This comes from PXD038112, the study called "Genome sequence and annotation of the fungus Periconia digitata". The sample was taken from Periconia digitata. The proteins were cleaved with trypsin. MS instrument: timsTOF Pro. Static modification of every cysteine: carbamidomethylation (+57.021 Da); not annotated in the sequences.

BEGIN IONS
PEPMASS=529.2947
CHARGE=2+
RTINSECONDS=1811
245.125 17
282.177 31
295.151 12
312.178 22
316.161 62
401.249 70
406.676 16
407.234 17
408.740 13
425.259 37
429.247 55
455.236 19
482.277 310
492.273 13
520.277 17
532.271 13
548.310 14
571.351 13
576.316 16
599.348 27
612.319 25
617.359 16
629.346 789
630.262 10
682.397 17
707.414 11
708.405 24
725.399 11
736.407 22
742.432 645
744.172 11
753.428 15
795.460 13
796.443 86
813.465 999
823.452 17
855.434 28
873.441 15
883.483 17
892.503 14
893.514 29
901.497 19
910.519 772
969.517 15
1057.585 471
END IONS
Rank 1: FPALFGLHR
Match probability: 0.99
Precursor error: -11.4 ppm; Explained intensity: 93%; Cleavages seen: 8 of 8; Protein: Glucose-6-phosphate 1-dehydrogenase (PDIGIT_LOCUS6384, A0A9W4UBU6); Residues: 40-48; Cleavage: one end was not made by the enzyme; Order not shown by the fragments: none
Peak labels: y2 at 312.178, y3 at 425.259, y4 at 482.277, y5 at 629.346, y6 at 742.432, y7 at 813.465, y7(2+) at 407.234, y8 at 910.519, b2 at 245.125, b3 at 316.161, b4 at 429.247, b5 at 576.316, b8 at 883.483, y2-17 at 295.151, y5-17 at 612.319, y6-17 at 725.399, y7-17 at 796.443, y8-17 at 893.514, a4 at 401.249, p at 1057.585, internal-PAL at 282.177, internal-FGLH at 455.236, internal-PALFGL at 599.348